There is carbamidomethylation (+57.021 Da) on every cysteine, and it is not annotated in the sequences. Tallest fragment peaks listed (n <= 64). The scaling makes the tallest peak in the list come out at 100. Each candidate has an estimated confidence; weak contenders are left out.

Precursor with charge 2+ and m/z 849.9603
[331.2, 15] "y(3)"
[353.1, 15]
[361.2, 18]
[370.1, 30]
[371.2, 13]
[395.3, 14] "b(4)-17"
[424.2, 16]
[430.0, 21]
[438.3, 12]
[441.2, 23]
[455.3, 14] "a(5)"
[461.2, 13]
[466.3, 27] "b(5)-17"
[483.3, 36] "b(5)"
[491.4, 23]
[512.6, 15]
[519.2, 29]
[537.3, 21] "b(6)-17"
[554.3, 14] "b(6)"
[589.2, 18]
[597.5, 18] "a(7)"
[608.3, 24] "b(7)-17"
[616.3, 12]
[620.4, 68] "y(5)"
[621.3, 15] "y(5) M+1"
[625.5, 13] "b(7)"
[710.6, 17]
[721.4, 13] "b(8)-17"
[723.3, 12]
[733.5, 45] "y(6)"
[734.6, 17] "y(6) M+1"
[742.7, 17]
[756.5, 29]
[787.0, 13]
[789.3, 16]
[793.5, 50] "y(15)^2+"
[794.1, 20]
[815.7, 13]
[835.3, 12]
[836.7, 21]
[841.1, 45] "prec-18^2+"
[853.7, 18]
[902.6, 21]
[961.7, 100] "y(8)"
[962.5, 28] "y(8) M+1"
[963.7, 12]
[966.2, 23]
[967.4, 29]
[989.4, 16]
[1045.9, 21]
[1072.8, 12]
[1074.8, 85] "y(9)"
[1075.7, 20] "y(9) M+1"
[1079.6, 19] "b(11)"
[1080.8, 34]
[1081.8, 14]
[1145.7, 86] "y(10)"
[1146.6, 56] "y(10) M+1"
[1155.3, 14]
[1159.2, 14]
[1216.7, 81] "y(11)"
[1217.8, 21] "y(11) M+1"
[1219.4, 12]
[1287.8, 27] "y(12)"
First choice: LPSNAAALDLICEAIK (99%)
Elemental formula: C74H127N19O24S
Theoretical neutral mass: 1697.9022 Da
Precursor mass error: +2.3 ppm
Intensity explained: 59%
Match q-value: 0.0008
Protein match: Enolase (eno, U1F899)
Observed mass: 1697.906 Da

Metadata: In terms of species, the sample is from Cutibacterium granulosum DSM 20700. The protease here was trypsin. MS2 spectra: CID, acquired on Orbitrap Fusion Lumos. MS2 resolution: low (0.5 m/z tolerance).